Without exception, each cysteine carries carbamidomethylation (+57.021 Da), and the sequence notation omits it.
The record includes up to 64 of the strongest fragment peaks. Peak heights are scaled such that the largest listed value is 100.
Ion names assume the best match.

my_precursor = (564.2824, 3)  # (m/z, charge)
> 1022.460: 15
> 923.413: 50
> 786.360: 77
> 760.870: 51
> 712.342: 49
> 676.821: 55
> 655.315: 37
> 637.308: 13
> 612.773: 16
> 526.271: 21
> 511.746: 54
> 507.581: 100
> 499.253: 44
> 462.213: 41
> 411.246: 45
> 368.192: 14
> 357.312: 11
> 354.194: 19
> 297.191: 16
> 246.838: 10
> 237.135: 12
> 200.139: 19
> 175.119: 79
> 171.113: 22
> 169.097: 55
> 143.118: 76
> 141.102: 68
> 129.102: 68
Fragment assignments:
y1: 175.12
y3: 411.25
y4: 526.27
y5: 655.32
y6: 786.36
y7: 923.41
y7++: 462.21
y8++: 511.75
y10++: 612.77
y11++: 676.82
y12++: 712.34
y13++: 760.87
y13+++: 507.58
b2: 171.11
y5-H2O: 637.31
a2: 143.12
int. AP-CO: 141.10
int. AP: 169.10
int. AK: 200.14
int. VH: 237.14
int. PAK: 297.19
int. PAKSD: 499.25
Putative peptide: VAPAKSDVHMEDVHR
Reliability: very strong
Mods: none
Formula: C71H115N23O23S
Share of listed intensity explained: 88%
Cleavages seen: 11 of 14
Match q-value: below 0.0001
Source protein: Dihydroxy-acid dehydratase (ilvD, B8H367)
Residues: 314-328
Taxon: Caulobacter vibrioides
Observed mass: 1689.825 Da

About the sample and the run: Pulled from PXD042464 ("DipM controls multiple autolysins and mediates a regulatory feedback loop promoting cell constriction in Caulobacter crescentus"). organism=Caulobacter vibrioides. Enzymatic digestion was performed using trypsin. MS2 spectra: HCD, acquired on Q Exactive Plus.